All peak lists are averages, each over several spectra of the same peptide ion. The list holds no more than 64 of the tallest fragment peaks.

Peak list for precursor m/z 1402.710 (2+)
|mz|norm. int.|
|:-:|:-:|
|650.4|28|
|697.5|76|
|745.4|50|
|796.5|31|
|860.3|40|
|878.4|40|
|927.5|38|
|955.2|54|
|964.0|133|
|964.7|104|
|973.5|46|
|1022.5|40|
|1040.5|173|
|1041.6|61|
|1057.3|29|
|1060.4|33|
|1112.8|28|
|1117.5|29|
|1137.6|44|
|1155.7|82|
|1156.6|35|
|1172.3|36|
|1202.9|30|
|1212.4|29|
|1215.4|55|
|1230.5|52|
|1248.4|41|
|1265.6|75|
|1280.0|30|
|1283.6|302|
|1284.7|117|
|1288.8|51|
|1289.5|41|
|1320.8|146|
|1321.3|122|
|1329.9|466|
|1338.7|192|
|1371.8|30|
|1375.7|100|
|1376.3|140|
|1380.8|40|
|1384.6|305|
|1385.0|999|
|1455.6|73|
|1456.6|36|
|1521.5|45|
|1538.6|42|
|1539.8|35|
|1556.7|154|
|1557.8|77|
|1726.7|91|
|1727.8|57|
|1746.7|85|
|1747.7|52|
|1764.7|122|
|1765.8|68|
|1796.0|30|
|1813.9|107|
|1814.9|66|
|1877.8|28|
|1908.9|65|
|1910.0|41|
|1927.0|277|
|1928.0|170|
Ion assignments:
ion	m/z
y6	697.5
b7-H2O	745.4
y7	796.5
b8-H2O	860.3
b8	878.4
y8	927.5
y18^2	964.0
b9-H2O	973.5
y9-H2O	1022.5
y9	1040.5
y9 M+1	1041.6
b10-H2O	1060.4
b11-H2O	1117.5
y10-H2O	1137.6
y10	1155.7
y10 M+1	1156.6
b12-H2O	1230.5
b12	1248.4
y11-H2O	1265.6
y11	1283.6
y11 M+1	1284.7
y24^2	1288.8
b25-H2O^2	1320.8
b25^2	1329.9
y13	1455.6
y13 M+1	1456.6
b15	1521.5
y14-H2O	1538.6
y14	1556.7
y14 M+1	1557.8
y16	1726.7
y16 M+1	1727.8
b17-H2O	1746.7
b17	1764.7
b17 M+1	1765.8
y17	1813.9
y17 M+1	1814.9
b18	1877.8
y18-H2O	1908.9
y18	1927.0
y18 M+1	1928.0
Candidate: EVFSTQADLSGITGDKDLMVSQVVHK
Conf.: almost certain
Matched intensity: 60% | Bond coverage: 13 of 25 | Organism: Rattus norvegicus

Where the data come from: The sample was taken from Rattus norvegicus. The fragments were produced by CID. MS2 resolution: low (0.5 m/z tolerance).